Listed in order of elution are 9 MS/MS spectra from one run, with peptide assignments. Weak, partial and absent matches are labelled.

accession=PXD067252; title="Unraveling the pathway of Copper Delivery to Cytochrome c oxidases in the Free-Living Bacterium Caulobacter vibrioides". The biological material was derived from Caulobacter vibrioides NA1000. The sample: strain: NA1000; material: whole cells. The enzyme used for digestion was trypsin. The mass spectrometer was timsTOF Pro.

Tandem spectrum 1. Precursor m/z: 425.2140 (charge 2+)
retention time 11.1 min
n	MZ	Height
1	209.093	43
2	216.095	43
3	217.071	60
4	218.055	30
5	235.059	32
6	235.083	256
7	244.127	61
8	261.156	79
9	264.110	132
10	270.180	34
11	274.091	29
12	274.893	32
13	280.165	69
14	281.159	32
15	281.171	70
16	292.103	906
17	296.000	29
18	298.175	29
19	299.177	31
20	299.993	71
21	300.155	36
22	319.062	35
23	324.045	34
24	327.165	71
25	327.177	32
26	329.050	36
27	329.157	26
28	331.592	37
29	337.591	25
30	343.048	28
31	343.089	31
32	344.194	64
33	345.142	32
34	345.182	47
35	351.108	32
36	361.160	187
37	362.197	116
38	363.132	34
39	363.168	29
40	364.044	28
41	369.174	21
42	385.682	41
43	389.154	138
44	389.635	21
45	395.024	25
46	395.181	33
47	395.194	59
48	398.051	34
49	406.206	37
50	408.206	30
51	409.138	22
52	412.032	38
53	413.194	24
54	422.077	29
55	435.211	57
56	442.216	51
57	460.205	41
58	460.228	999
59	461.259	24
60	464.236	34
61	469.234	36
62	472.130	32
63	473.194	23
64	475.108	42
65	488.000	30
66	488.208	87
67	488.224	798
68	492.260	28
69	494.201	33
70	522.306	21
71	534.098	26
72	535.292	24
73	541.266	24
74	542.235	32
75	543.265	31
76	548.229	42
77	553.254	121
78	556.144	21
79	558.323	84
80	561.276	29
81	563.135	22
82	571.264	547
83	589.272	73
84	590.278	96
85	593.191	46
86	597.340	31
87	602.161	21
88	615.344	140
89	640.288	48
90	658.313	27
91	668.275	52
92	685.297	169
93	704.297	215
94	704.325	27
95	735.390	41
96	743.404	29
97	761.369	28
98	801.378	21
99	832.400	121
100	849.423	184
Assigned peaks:
- a5, 460.23
- b3, 292.10
- b5, 488.22
- b6-H2O, 571.26
- b2, 235.08
- a4, 361.16
- prec, 849.42
- b7-H2O, 685.30
- y6, 615.34
- b4, 389.15
- a3, 264.11
- y5, 558.32
- y2, 261.16
- b6, 589.27
- internal PVT-H2O, 280.17
- y3-H2O, 344.19
- y2-NH3, 244.13
- b2-H2O, 217.07
- internal TN, 216.10
- y6-H2O, 597.34
- b2-NH3, 218.06
- b3-H2O, 274.09
- a6, 561.28
- internal PVT, 298.18
Candidates, best first: {"HN[Ammonia-loss]GPVTNK": "50%", "none of these": "50%"}
Precursor neutral mass: 848.413 Da

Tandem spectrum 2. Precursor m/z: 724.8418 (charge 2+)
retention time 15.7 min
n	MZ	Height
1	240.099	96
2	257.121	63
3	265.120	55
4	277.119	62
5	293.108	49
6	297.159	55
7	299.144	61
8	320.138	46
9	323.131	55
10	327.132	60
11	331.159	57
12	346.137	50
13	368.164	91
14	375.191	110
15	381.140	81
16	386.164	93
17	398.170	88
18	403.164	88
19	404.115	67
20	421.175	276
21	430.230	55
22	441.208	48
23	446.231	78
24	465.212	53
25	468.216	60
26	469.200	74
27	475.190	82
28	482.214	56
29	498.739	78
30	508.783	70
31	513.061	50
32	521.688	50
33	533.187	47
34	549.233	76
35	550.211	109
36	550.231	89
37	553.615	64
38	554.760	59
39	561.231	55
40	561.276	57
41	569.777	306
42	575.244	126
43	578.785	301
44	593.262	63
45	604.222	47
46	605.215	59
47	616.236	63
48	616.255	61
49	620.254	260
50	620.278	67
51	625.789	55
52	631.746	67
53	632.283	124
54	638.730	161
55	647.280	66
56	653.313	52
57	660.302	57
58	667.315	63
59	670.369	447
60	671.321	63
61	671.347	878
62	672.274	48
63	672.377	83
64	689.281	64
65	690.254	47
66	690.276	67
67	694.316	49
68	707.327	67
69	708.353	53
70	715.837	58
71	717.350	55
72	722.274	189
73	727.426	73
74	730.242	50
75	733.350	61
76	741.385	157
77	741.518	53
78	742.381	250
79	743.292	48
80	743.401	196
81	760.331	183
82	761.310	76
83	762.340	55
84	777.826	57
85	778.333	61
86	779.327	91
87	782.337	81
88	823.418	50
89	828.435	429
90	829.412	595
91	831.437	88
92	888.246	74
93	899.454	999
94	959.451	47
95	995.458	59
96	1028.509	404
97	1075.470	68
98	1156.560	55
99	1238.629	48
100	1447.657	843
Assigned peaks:
- y6, 671.35
- y8, 829.41
- y10, 1028.51
- y11-H2O^2, 569.78
- y11^2, 578.79
- b3, 421.18
- y7, 742.38
- b7-H2O, 760.33
- internal EQQ, 386.16
- b3-H2O, 403.16
- y4, 446.23
- b4, 549.23
- b7-NH3, 761.31
- b5, 620.28
- b6-NH3, 690.28
- b6-H2O, 689.28
- b7, 778.33
- prec-H2O^2, 715.84
- a2, 265.12
- y11, 1156.56
- b2, 293.11
Candidates, best first: {"YEQQASAPQAQ[Deamidated]AR": "60%", "YEQQ[Deamidated]ASAPQAQAR": "30%", "YEQQASAPQ[Deamidated]AQAR": "5%"}
Positional isomers that this scan does not fully resolve.
Protein's organism: Caulobacter vibrioides; Precursor neutral mass: 1447.669 Da

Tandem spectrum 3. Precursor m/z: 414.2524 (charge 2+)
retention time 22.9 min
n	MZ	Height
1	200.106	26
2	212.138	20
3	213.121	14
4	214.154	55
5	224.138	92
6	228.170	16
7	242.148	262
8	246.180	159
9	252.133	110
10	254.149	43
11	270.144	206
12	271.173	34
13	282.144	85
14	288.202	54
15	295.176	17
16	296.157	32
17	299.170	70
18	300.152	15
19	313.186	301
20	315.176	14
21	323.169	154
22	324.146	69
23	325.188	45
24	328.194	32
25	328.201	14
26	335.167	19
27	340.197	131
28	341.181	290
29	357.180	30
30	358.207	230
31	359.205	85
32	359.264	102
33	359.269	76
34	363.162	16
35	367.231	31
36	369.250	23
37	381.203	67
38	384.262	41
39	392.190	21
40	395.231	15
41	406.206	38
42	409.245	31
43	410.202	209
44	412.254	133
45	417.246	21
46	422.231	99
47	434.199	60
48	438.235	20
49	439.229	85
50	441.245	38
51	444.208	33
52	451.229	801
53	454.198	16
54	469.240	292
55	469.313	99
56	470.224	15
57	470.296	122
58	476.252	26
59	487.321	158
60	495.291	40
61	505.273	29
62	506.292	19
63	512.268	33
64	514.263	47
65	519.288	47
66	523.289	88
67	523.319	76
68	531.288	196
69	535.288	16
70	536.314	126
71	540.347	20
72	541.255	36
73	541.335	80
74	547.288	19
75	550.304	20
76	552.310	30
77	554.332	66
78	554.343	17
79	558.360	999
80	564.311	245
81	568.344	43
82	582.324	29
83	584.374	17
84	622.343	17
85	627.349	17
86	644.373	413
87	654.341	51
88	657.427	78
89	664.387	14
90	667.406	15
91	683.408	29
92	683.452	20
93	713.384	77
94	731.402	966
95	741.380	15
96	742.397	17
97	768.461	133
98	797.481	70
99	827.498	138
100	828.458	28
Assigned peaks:
- y5, 558.36
- b5-H2O, 451.23
- a4, 313.19
- b5, 469.24
- b4, 341.18
- a3, 242.15
- b6-H2O, 564.31
- b3, 270.14
- y2, 246.18
- y4, 487.32
- b4-H2O, 323.17
- prec, 827.50
- internal VAQI, 412.25
- y4-NH3, 470.30
- b3-H2O, 252.13
- y3, 359.26
- y4-H2O, 469.31
- y5-NH3, 541.34
- y6, 657.43
- internal VAQ, 299.17
- a6, 554.33
- internal T[Dehydrated]VA, 254.15
- a5, 441.25
- y5-NH3^2, 271.17
- b6, 582.32
- y2-H2O, 228.17
Candidates, best first: {"ST[Dehydrated]VAQIVK": "50%", "S[Dehydrated]TVAQIVK": "40%"}
Positional isomers that this scan does not fully resolve.
Protein's organism: Caulobacter vibrioides; Precursor neutral mass: 826.490 Da

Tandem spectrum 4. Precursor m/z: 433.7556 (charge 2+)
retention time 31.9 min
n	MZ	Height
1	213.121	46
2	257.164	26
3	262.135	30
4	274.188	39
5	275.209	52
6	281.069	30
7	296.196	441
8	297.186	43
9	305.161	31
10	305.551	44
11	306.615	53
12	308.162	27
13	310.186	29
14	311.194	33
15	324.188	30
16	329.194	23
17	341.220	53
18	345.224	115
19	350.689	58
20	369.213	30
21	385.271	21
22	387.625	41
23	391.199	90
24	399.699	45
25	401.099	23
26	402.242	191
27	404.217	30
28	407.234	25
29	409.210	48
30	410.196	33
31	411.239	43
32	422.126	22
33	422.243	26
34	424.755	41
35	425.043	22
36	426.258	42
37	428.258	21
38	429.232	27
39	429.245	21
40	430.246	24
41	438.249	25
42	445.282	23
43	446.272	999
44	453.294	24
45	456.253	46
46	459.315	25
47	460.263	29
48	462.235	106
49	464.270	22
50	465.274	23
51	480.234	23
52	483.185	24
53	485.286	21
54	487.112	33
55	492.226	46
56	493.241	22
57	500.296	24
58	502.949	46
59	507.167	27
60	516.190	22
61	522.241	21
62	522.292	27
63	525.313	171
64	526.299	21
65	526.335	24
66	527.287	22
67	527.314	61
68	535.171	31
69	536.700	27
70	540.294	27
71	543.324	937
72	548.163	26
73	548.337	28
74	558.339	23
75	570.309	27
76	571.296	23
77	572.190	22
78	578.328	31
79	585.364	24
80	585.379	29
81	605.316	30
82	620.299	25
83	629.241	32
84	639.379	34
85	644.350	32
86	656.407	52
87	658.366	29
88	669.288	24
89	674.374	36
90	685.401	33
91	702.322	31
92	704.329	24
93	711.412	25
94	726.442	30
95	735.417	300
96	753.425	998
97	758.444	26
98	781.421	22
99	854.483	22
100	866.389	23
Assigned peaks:
- y4, 446.27
- y7, 753.43
- y5, 543.32
- a3, 296.20
- y7-H2O, 735.42
- y5-H2O, 525.31
- y3, 345.22
- y6, 656.41
- internal D[Dehydrated]LPT, 409.21
- prec-H2O^2, 424.76
- y2, 274.19
- y6-NH3, 639.38
- b3, 324.19
- internal PTAV, 369.21
- internal D[Dehydrated]LP, 308.16
- b5, 522.29
- y2-NH3, 257.16
- y5-NH3, 526.30
- y4-H2O, 428.26
- y4-NH3, 429.25
Candidates, best first: {"ID[Dehydrated]LPTAVR": "90%"}
Matched intensity: 62%; Protein's organism: Caulobacter vibrioides; Precursor neutral mass: 865.497 Da

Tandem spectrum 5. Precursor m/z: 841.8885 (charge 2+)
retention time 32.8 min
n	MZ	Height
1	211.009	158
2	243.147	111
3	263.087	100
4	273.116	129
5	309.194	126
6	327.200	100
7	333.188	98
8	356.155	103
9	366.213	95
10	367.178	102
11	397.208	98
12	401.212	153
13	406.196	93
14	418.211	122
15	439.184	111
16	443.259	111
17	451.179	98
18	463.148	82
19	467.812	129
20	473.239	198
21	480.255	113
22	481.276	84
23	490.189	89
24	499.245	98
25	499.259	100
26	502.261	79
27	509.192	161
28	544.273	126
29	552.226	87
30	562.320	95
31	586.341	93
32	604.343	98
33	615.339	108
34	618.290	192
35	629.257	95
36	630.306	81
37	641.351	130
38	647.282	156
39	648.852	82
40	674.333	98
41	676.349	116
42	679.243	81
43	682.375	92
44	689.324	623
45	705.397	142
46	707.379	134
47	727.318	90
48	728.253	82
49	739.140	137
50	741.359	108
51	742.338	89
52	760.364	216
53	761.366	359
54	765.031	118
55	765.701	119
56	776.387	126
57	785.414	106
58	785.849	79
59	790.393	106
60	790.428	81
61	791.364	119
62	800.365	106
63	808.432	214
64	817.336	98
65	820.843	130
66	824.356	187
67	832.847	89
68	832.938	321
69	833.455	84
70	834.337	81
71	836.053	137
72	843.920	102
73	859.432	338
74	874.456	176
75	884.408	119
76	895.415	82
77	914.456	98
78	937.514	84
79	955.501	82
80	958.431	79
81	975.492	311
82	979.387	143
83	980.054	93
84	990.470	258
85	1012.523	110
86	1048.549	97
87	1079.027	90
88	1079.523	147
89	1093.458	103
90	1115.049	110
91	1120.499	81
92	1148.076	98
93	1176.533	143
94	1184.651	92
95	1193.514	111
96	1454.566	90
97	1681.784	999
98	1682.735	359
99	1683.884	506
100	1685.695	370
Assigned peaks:
- y6, 689.32
- y8, 859.43
- y9, 990.47
- y7, 760.36
- y5, 618.29
- b7, 824.36
- b11-H2O, 1176.53
Candidates, best first: {"LASYEEMVAAQ[Deamidated]ENAR": "45%", "LASYEEMVAAQEN[Deamidated]AR": "15%", "none of these": "40%"}
Positional isomers that this scan does not fully resolve.
Precursor neutral mass: 1681.762 Da

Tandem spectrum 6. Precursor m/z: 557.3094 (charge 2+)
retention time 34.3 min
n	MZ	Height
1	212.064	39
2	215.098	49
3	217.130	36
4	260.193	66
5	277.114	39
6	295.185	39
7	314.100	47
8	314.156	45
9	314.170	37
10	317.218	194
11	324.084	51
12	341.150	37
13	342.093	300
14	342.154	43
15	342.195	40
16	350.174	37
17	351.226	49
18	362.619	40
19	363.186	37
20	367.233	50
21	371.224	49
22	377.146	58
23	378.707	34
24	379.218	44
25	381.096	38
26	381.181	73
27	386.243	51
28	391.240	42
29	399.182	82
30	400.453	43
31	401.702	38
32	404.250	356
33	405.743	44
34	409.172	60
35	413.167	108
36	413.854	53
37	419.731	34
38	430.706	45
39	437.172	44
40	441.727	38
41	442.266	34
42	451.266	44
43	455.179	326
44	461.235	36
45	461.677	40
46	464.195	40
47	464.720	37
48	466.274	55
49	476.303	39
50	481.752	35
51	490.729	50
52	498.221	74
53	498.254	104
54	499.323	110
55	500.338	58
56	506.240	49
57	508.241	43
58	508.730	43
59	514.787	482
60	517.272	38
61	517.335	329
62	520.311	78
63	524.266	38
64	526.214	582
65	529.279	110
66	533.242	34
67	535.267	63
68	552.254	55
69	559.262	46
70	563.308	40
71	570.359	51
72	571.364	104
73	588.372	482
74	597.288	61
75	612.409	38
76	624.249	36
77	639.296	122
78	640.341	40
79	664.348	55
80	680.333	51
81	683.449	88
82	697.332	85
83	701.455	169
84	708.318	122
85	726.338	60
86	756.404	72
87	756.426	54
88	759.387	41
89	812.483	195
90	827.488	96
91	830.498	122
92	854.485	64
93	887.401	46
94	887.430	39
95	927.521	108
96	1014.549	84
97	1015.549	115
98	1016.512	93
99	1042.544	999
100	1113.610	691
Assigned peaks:
- prec, 1113.61
- y6, 588.37
- y4, 404.25
- y5, 517.34
- y8-H2O, 812.48
- y3, 317.22
- y7, 701.46
- y8, 830.50
- y5-H2O, 499.32
- b4, 413.17
- y9, 927.52
- y7-H2O, 683.45
- y10, 1014.55
- b6, 597.29
- y4-H2O, 386.24
- y6-H2O, 570.36
- y7^2, 351.23
- internal SD[Dehydrated]E, 314.10
- b5-H2O, 508.24
- internal EIA, 314.17
Candidates, best first: {"VSD[Dehydrated]EIALSIGK": "60%", "VS[Dehydrated]DEIALSIGK": "25%", "none of these": "15%"}
Positional isomers that this scan does not fully resolve.
Protein's organism: Caulobacter vibrioides; Precursor neutral mass: 1112.604 Da

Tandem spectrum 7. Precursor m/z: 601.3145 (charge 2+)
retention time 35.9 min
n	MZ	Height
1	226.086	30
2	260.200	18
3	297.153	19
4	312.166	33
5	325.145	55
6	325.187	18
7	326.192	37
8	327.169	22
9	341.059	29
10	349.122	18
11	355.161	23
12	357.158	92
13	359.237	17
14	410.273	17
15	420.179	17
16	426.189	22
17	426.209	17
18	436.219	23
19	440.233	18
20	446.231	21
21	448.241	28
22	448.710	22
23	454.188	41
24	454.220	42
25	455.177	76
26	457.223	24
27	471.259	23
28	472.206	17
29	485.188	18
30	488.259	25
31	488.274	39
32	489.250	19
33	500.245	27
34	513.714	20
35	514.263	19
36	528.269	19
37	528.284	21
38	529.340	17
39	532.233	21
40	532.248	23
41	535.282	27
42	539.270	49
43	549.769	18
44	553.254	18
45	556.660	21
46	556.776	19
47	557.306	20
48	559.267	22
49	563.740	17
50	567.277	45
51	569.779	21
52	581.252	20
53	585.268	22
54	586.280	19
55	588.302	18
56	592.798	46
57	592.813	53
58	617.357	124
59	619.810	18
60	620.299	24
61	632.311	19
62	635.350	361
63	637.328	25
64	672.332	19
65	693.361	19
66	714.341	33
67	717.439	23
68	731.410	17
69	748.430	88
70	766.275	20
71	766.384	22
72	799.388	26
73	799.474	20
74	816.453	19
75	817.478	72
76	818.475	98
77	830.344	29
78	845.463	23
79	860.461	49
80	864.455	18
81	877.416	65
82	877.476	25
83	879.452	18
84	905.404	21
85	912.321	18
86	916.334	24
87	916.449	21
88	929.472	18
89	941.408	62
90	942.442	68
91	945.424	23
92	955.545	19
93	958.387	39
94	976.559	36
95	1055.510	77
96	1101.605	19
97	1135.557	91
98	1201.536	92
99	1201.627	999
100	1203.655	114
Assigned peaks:
- prec, 1201.63
- y5, 635.35
- y6, 748.43
- b9, 1055.51
- b8, 942.44
- b3, 325.15
- y7-NH3, 860.46
- prec-NH3^2, 592.80
- b5, 567.28
- b4, 454.19
- y4, 488.27
- y8, 976.56
- b6, 714.34
- b2, 226.09
- y7, 877.48
- y4-NH3, 471.26
- y9-H2O^2, 528.28
- a3, 297.15
- y2, 260.20
- y6-NH3, 731.41
Candidates, best first: {"QD[Dehydrated]VEIFNNLK": "85%", "none of these": "15%"}
Matched intensity: 46%; Protein's organism: Caulobacter vibrioides; Precursor neutral mass: 1200.614 Da

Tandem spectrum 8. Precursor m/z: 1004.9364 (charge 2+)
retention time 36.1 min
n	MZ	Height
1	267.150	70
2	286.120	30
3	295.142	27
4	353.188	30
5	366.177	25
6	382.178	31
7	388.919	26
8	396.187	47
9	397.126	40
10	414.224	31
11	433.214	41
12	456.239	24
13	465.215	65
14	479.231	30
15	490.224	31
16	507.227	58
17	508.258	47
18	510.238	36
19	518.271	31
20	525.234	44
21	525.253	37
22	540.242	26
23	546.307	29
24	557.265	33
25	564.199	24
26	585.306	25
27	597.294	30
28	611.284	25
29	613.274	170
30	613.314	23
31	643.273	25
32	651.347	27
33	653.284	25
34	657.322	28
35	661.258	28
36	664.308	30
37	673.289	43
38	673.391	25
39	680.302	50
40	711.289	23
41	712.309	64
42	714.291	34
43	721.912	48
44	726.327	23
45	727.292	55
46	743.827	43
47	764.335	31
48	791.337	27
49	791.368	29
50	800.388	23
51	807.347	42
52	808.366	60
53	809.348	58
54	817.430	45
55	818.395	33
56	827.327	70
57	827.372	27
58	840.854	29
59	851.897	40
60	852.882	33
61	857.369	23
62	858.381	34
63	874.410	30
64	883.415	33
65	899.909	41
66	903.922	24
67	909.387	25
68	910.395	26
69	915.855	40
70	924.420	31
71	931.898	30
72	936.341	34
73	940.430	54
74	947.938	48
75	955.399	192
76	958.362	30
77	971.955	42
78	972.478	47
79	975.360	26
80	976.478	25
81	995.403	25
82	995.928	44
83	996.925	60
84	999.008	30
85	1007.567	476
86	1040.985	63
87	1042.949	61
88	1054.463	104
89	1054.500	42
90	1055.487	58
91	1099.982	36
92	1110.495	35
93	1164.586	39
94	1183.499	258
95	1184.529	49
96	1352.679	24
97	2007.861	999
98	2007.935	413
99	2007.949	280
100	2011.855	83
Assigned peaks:
- y9, 1183.50
- b8, 955.40
- b9, 1054.46
- a2, 267.15
- y6, 827.33
- y5, 712.31
- b7-H2O, 808.37
- b4-H2O, 507.23
- b7-NH3, 809.35
- b6, 727.29
- b3, 396.19
- b4, 525.23
- prec-H2O^2, 995.93
- y13^2, 807.35
- b2, 295.14
Candidates, best first: {"FFTQ[Deamidated]SDVEVQDNYMER": "85%", "FFTQSDVEVQDNYMER via the M+1 peak": "10%"}
The 1 Da shift has two readings: isotope or deamidation.
Matched intensity: 19%; Protein's organism: Caulobacter vibrioides; Precursor neutral mass: 2007.858 Da

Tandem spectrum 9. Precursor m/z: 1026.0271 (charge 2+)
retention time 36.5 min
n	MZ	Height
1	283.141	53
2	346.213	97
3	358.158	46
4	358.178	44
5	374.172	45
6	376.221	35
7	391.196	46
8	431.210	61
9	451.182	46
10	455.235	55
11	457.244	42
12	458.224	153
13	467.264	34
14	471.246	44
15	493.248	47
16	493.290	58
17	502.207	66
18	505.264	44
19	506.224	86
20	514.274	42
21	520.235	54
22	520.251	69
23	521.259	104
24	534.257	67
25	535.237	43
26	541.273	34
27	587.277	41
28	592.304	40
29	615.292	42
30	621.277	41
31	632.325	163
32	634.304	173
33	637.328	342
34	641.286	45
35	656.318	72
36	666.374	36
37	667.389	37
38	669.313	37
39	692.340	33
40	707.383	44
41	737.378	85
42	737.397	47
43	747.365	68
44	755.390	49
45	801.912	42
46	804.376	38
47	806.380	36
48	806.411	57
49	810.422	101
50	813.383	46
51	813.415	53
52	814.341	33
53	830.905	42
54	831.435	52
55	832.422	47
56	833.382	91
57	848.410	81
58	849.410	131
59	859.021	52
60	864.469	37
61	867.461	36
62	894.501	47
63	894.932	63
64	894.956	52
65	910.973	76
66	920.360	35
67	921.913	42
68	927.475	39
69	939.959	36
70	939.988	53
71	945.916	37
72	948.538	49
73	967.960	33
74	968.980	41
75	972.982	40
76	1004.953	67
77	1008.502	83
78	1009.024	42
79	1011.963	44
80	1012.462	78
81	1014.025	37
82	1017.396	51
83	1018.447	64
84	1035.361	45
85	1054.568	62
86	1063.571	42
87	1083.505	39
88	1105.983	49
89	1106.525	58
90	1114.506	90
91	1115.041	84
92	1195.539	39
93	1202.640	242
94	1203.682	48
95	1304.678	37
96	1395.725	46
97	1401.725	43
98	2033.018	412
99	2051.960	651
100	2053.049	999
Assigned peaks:
- y5, 637.33
- b7, 848.41
- b6, 747.37
- b4, 520.24
- y15^2, 894.96
- b3, 391.20
- b3-NH3, 374.17
- y4-NH3, 457.24
- y11, 1304.68
Candidates, best first: {"VYQELNTPIQ[Deamidated]QVYQAQK": "15%", "VYQELNTPIQQVYQAQK via the M+1 peak": "15%", "VYQELN[Deamidated]TPIQQVYQAQK": "10%", "VYQELNTPIQQ[Deamidated]VYQAQK": "5%", "none of these": "55%"}
Precursor neutral mass: 2050.040 Da